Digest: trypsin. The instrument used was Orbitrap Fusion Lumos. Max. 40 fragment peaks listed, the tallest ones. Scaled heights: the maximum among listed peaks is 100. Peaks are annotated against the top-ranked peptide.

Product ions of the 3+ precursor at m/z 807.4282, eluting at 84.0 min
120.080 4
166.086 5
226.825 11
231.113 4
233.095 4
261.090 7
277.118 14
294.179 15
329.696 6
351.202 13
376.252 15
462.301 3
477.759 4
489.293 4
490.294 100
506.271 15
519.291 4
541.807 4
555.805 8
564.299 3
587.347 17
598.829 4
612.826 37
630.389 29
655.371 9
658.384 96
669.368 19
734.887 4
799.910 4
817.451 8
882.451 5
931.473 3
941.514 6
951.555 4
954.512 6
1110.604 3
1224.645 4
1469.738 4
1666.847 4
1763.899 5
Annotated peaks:
166.09  y(1) +F
376.25  b(1) +(tmtpro)-A
490.29  b(2) +N
587.35  b(3) +P
658.38  b(4) +A
951.56  b(7) +PPV
941.51  b(17)++
277.12  y(2)-H2O
462.30  a(2)
630.39  a(4)
233.10  ME-CO internal
261.09  ME internal
294.18  PPV internal
351.20  PPVG internal
519.29  PAPPVG internal
120.08  imm F
Sequence: (tmtpro)-ANPAPPVGPALGQHGVNIMEF (high)
Chemical formula: C103[13C]7H171N27[15N]2O30S | Backbone bonds with an ion: 7 of 20 | Source protein: Large ribosomal subunit protein uL11 (rplK, P62432) | Observed mass: 2419.263 Da | Termini: one end was not made by the enzyme